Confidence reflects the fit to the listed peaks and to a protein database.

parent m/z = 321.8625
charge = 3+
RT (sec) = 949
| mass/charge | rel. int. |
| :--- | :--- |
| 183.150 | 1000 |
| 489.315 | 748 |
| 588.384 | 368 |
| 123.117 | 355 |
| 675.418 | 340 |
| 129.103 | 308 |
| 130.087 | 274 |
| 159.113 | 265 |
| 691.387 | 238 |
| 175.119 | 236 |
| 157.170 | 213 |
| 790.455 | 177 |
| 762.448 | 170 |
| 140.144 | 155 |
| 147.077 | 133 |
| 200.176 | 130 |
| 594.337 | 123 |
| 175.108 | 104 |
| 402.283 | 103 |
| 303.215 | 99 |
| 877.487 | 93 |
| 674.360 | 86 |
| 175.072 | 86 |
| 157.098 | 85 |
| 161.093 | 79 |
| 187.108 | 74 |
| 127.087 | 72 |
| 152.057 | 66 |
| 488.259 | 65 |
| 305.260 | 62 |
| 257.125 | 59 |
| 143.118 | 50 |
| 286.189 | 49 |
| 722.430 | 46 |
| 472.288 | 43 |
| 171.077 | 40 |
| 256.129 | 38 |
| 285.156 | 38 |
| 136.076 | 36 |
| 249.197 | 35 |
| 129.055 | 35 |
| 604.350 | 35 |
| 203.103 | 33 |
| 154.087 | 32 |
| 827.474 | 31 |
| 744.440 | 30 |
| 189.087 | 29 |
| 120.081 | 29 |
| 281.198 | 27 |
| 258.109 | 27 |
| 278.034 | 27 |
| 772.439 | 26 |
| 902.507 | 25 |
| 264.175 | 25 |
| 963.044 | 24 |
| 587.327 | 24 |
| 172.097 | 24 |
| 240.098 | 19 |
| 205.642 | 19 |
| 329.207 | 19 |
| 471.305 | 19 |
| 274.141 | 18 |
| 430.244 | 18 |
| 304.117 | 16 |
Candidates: {"AVAKGFSKR": 0.90}
Molecular formula: C43H74N14O11; Monoisotopic mass: 962.5661 Da; Mass error: -0.5 ppm; Bonds covered: 4 of 8; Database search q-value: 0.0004; From protein: Regulator of G-protein signaling 12 (RGS12, O14924); Location: 1236-1244; Taxon: Homo sapiens; Measured neutral mass: 962.566 Da; Order taken from the database: A1-A3, G5-S7
Peak annotations:
- 120.081: imm(F)
- 143.118: a2
- 175.119: y1
- 286.189: y2-17
- 303.215: y2
- 594.337: y5
- 722.430: y6
- 772.439: b8-17
Probably mixed in: TTSSVSVKR, 3+, precursor 322.19. Ions: b2 203.103, y3 402.283, y4 489.315, y5 588.384, y6 675.418, y7 762.448

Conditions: Sample species: Homo sapiens. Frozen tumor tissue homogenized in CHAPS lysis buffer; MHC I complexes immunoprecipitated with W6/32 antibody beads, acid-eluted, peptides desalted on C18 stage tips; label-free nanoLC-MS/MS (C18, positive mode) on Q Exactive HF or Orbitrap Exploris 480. The sample: material: lung tumor tissue; clinical group: non-small cell lung carcinoma; extract: MHC class I immunoprecipitation (W6/32), eluted peptides. Take into account that no protease digestion was applied to these peptides.